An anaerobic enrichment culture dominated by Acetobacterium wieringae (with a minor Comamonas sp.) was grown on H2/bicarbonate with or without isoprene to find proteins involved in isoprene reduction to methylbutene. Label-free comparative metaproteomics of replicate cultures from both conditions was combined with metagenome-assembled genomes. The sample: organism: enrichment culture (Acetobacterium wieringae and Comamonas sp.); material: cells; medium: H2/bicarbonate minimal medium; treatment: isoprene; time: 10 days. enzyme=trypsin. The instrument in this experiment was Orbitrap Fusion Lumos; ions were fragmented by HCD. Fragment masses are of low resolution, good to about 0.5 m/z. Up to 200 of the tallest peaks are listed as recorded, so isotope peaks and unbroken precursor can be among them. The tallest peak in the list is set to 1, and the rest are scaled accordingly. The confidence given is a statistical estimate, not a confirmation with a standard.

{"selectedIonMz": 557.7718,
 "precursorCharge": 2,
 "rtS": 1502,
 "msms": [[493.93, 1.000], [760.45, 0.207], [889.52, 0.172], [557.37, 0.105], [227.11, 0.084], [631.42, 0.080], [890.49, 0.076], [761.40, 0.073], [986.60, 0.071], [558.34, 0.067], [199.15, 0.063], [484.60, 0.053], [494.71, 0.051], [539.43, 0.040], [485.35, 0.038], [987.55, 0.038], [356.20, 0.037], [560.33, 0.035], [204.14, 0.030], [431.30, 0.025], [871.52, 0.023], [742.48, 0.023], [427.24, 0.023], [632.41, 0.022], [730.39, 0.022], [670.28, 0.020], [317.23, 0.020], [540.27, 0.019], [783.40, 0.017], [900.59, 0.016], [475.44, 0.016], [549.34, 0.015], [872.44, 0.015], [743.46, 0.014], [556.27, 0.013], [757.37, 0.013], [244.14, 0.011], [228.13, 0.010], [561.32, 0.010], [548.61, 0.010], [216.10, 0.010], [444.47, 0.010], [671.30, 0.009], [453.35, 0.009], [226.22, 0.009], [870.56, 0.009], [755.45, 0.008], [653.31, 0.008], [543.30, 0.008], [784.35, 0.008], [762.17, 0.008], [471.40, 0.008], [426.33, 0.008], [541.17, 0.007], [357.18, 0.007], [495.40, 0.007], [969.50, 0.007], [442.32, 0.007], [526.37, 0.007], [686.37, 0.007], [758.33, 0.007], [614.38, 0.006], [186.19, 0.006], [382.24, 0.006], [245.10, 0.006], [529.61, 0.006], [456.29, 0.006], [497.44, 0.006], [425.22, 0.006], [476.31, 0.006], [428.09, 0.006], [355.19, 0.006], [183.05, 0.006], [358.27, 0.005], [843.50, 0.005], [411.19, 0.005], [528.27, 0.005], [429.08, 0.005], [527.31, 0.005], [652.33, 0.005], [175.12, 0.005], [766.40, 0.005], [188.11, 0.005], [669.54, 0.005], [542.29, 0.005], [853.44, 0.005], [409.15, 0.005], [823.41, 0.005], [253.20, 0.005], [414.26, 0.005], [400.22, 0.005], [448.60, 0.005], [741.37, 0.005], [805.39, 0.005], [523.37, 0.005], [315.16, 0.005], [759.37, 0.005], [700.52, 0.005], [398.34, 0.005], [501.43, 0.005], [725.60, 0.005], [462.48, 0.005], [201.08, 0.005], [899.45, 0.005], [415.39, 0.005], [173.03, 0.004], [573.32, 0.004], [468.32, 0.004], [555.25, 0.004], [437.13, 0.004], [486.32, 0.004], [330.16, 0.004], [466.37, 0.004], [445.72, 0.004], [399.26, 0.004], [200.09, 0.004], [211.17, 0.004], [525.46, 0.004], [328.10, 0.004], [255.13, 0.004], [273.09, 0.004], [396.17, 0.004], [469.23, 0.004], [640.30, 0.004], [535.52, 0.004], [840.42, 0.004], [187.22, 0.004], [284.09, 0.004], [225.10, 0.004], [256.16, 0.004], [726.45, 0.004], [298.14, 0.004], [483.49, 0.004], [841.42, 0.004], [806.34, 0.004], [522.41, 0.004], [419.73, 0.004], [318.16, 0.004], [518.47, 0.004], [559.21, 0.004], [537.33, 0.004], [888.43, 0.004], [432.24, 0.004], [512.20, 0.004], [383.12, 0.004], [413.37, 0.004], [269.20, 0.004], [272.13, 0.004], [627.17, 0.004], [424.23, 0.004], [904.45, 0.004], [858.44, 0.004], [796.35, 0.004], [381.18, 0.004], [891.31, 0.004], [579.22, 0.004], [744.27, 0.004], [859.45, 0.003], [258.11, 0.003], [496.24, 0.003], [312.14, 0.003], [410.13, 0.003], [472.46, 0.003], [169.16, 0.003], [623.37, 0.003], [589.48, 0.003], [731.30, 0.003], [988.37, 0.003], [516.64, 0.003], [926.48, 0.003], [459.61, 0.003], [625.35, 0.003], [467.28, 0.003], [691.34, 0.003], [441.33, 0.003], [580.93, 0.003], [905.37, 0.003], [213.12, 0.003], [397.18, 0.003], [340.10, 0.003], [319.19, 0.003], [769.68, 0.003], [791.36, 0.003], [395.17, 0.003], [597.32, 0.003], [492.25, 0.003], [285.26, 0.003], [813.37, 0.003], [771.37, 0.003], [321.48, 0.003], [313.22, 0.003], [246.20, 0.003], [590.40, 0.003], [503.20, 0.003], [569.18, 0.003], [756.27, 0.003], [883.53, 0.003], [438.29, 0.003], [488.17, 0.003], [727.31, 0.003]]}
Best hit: GAPEEAENLGK
Probability correct: 0.99
Modifications: none
Elemental formula: C46H75N13O19
Theoretical neutral mass: 1113.5302 Da
Precursor mass error: -1.0 ppm
Backbone bonds with an ion: 7 of 10
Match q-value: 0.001
Fragment ions:
y2	204.14
y4	431.30
y4 isotope	432.24
y9++	493.93
y5	560.33
y5 isotope	561.32
y6	631.42
y6 isotope	632.41
y7-H2O	742.48
y7-H2O isotope	743.46
y7	760.45
y7 isotope	761.40
y8-H2O	871.52
y8-H2O isotope	872.44
y8	889.52
y8 isotope	890.49
y9	986.60
y9 isotope	987.55